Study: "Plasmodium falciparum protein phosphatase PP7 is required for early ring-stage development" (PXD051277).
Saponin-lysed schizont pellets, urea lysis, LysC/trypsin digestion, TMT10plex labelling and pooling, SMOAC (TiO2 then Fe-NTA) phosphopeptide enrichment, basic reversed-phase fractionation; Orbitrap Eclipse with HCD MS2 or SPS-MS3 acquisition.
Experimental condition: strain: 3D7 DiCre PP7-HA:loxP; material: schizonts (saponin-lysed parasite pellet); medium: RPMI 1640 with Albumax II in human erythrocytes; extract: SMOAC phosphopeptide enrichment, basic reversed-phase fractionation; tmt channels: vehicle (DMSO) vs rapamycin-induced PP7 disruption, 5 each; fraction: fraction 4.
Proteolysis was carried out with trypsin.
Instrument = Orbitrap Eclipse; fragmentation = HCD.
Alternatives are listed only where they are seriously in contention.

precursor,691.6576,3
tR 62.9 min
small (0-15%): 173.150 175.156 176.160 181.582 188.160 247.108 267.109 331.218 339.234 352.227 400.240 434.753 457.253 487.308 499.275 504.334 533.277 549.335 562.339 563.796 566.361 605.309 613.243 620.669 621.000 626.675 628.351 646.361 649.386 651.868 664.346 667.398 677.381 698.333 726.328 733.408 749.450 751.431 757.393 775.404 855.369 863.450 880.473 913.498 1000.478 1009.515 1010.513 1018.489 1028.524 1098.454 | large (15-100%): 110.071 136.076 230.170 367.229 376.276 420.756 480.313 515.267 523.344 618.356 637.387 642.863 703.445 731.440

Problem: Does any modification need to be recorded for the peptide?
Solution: Yes; a TMT 6/10/11-plex tag on the N-terminus, phosphorylation on S3, phosphorylation on S4 and a TMT 6/10/11-plex tag on K12.

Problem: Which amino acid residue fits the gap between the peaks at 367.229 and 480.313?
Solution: The gap amounts to 113.084; the matching residue is leucine or isoleucine (L/I) at residue mass 113.084.

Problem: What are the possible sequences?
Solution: [TMT6plex]-HIS[Phospho]S[Phospho]IHEENNFK[TMT6plex]
Conf.: 0.99

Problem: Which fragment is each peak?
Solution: 110.071 (immonium H); 230.170 (cleaved tag); 339.234 (a1); 367.229 (b1); 376.276 (y1); 480.313 (b2); 523.344 (y2); 549.335 (b3-H3PO4); 637.387 (y3); 751.431 (y4); 863.450 (y5-NH3); 880.473 (y5); 1009.515 (y6)

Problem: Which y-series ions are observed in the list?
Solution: y1, y2, y3, y4, y5 and y6.

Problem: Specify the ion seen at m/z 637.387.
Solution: What appears at m/z 637.387 is y3, namely the last 3 residues (NFK), charge 1+.

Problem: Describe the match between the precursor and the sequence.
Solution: That is an error of -1.2 ppm, since the calculated m/z is 691.6584.

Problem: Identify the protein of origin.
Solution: Coronin (PF3D7_1251200, Q8I4S2), residues 568 to 579.